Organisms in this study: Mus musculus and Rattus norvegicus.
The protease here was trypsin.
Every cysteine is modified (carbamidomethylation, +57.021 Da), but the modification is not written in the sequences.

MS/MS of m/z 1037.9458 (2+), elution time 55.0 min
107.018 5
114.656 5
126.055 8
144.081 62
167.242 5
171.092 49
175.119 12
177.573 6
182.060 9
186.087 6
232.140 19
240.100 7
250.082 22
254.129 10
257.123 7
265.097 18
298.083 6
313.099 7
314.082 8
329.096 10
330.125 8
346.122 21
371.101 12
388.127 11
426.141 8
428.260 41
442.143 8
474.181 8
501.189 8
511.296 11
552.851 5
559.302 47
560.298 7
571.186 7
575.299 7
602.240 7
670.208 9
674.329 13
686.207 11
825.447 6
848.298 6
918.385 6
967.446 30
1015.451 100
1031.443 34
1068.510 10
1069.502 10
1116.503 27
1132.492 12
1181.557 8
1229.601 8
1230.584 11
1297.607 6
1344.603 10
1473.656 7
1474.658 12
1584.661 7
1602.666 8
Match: (+27.99)-WMQGAEDLTPEDDMPVGR
Posterior probability: 0.85
PTMs: formylation on the N-terminus; Elemental formula: C87H131N23O32S2; Theoretical neutral mass: 2073.8772 Da; Matched intensity: 39%; Measured neutral mass: 2073.877 Da; Order not fixed by the main ion series: W1-M2, G4-A5, D7-L8, P10-D12, P15-V16
Interpreted peaks:
ion	m/z
y9	1015.451
y5	559.302
y4	428.260
y10	1116.503
b2	346.122
y2	232.140
y6	674.329
y13+i	1474.658
y1	175.119
y12	1344.603
b3	474.181
int. QGA	257.123
y13	1473.656
b5	602.240